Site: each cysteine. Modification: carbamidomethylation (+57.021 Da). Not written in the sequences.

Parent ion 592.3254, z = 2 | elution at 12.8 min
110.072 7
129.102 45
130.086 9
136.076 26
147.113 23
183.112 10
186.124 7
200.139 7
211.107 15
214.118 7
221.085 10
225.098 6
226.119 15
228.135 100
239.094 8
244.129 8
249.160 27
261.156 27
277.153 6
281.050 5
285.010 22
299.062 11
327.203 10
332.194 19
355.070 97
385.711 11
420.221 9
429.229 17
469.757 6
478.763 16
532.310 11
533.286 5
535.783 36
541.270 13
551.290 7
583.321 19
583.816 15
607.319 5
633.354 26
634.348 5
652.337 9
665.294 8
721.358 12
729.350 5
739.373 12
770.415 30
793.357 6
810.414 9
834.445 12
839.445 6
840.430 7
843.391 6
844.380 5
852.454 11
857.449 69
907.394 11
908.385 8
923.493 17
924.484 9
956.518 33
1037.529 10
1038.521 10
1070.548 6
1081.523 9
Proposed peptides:
  LNVSHTSIANK [almost certain, 99%]
Molecular formula: C50H86N16O17; Theoretical neutral mass: 1182.6357 Da; Share of listed intensity explained: 67%; Bond coverage: 10 of 10; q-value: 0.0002; Measured neutral mass: 1182.636 Da
Labelled peaks:
110.072 7 imm. H
129.102 45 y1-H2O
130.086 9 y1-NH3
136.076 26 unassigned
147.113 23 y1
183.112 10 unassigned
186.124 7 NV-CO internal
200.139 7 a2
211.107 15 b2-NH3
214.118 7 NV internal
221.085 10 unassigned
225.098 6 SH internal
226.119 15 unassigned
228.135 100 b2
239.094 8 unassigned
244.129 8 y2-NH3
249.160 27 unassigned
261.156 27 y2
277.153 6 unassigned
281.050 5 unassigned
285.010 22 unassigned
299.062 11 unassigned
327.203 10 b3
332.194 19 y3
355.070 97 unassigned
385.711 11 y7(2+)
420.221 9 y8-H2O(2+)
429.229 17 y8(2+)
469.757 6 y9-H2O(2+)
478.763 16 y9(2+)
532.310 11 y5
533.286 5 b5-H2O
535.783 36 y10(2+)
541.270 13 unassigned
551.290 7 b5
583.321 19 precursor-H2O(2+)
583.816 15 precursor-NH3(2+)
607.319 5 unassigned
633.354 26 y6
634.348 5 unassigned
652.337 9 b6
665.294 8 unassigned
721.358 12 b7-H2O
729.350 5 unassigned
739.373 12 b7
770.415 30 y7
793.357 6 unassigned
810.414 9 unassigned
834.445 12 b8-H2O
839.445 6 y8-H2O
840.430 7 y8-NH3
843.391 6 unassigned
844.380 5 unassigned
852.454 11 b8
857.449 69 y8
907.394 11 unassigned
908.385 8 unassigned
923.493 17 b9
924.484 9 unassigned
956.518 33 y9
1037.529 10 b10
1038.521 10 unassigned
1070.548 6 y10
1081.523 9 unassigned

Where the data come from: Organism of origin: Vibrio cholerae O1 biovar El Tor str. N16961. The sample: strain: N16961; material: membrane fraction; fraction: gel band 10. The peptides result from digestion with trypsin. MS/MS acquired on Orbitrap Fusion Lumos.